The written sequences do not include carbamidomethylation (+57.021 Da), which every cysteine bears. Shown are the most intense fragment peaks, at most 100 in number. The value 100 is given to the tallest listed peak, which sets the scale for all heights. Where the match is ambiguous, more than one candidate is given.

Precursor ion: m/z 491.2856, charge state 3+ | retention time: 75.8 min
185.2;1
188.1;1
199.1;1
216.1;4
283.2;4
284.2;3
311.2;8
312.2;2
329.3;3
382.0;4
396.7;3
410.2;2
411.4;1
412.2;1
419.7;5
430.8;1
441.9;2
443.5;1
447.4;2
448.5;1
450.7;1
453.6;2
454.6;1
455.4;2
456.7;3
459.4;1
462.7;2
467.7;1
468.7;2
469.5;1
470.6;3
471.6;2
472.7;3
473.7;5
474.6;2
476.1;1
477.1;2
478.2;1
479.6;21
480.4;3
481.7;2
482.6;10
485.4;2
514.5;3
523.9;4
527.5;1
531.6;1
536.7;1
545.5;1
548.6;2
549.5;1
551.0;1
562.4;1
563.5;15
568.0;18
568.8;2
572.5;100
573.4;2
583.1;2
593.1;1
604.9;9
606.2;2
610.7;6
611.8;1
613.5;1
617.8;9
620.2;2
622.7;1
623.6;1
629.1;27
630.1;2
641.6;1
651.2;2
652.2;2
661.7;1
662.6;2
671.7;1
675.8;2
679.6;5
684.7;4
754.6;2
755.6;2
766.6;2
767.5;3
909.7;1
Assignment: NTIPHTFLHLIR[Label:13C(6)15N(4)], probability 99%
Modifications: a heavy SILAC label on R12 | Elemental formula: C62[13C]6H108N16[15N]4O16 | Mass error: +1.0 ppm | Intensity explained: 45% | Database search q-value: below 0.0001 | Neutral mass: 1470.835 Da
Labelled peaks: b(2) at 216.1 | b(3)-H2O at 311.2 | b(3) at 329.3 | y(8) 2+ at 523.9 | y(4) at 548.6 | b(5) or y(9)-H2O 2+ at 563.5 | y(9) 2+ at 572.5 | y(10) 2+ at 629.1 | y(11) 2+ at 679.6

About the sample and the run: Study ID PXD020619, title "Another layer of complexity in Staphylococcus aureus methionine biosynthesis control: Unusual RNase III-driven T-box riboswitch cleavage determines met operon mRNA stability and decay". Organism of origin: Staphylococcus aureus subsp. aureus str. Newman. The digesting enzyme was trypsin. Note that fragmentation was by CID. Fragment tolerance: 0.5 m/z.